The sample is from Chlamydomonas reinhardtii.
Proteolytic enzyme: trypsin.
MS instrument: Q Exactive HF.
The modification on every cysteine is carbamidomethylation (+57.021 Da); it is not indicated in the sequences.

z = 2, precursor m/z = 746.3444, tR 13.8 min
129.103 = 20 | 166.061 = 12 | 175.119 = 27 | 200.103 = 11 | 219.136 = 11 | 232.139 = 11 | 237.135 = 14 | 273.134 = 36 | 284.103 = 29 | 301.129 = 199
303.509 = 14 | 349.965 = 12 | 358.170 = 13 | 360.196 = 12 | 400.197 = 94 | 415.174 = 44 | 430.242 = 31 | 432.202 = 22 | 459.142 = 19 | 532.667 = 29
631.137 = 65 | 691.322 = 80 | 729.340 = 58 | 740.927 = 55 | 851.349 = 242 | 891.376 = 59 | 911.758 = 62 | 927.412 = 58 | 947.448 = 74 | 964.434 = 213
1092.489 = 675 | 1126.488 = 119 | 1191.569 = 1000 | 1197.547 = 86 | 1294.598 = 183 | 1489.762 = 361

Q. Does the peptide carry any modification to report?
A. Negative.

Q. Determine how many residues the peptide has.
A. Peptide length = 12 residues.

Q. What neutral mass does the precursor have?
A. 1490.674 Da, where the mass equals 2 times (m/z − 1.00728).

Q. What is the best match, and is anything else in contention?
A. YHVQICGTTPCR
Match confidence: very strong

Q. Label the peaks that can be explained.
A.
y1	175.119
int HV	237.135
a2	273.134
b2	301.129
b3	400.197
y3-NH3	415.174
y3	432.202
y6	691.322
y7	851.349
y8	964.434
y9	1092.489
y10	1191.569

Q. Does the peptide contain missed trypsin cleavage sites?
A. No.

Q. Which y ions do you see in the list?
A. y1, y3, y6, y7, y8, y9 and y10.

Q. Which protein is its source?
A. NADH:ubiquinone oxidoreductase 24 kD subunit (CHLRE_10g450400v5, Q6V9B3), residues 141 to 152.

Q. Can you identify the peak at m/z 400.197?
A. m/z 400.197, ion b3, the first 3 residues (YHV), charge 1+.